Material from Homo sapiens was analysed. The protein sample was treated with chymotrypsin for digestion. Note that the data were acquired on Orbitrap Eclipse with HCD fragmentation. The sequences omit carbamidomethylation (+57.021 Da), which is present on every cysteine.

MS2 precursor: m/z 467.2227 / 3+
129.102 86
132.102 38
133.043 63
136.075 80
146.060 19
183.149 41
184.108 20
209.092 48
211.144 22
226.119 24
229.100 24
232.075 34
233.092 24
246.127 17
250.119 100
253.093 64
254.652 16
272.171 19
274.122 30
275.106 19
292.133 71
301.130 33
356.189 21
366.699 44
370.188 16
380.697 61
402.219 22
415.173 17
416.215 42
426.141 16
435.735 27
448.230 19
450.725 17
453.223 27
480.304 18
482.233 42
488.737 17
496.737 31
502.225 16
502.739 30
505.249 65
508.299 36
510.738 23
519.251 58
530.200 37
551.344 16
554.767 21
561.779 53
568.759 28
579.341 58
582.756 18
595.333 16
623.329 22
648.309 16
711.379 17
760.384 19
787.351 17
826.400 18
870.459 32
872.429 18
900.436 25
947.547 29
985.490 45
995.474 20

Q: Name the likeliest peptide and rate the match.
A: NYHDTRIHACL (0.99)

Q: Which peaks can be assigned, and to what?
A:
* 250.119 = a2+
* 136.075 = Y immonium
* 292.133 = y2+
* 133.043 = C(cam) immonium
* 519.251 = b8++
* 561.779 = y9++
* 985.490 = y8+
* 132.102 = y1+
* 530.200 = b4+
* 508.299 = internal TRIH
* 870.459 = y7+
* 274.122 = y2-H2O+
* 435.735 = y7++
* 900.436 = b7+
* 510.738 = b8-NH3++
* 554.767 = b9++
* 450.725 = b7++
* 415.173 = b3+
* 787.351 = b6+

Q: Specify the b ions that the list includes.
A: b3, b4, b6, b7, b8 and b9.

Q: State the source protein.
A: Septin-11 (SEPTIN11, Q9NVA2), residues 141 to 151.

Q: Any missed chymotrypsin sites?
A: n = 1; after Y2.

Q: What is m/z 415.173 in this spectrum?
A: The annotation at m/z 415.173 is b3+, which stands for the first 3 residues (NYH), charge 1+.